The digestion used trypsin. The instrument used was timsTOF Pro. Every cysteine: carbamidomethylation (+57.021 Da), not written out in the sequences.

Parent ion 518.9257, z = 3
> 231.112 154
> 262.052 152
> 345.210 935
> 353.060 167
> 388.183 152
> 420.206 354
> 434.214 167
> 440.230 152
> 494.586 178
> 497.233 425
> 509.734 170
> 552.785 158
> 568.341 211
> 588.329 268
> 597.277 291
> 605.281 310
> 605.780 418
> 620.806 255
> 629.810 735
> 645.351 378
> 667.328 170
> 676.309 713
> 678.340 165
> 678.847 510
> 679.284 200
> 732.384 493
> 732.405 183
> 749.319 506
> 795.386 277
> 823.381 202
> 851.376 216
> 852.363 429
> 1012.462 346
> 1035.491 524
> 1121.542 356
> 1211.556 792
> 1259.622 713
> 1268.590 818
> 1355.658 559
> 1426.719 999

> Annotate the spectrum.
345.21 y3
388.18 int SGKD
434.21 b5
440.23 y8++
588.33 y5
597.28 b14-NH3++
605.28 b8
605.78 b14++
620.81 y13-H2O++
629.81 y13++
645.35 y6
676.31 b9
678.34 y14++
732.38 y7
795.39 a10
823.38 b10
1121.54 y12
1355.66 y14
1426.72 y15

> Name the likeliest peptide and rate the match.
GAAPHGGGAFSGKDPTK (secure)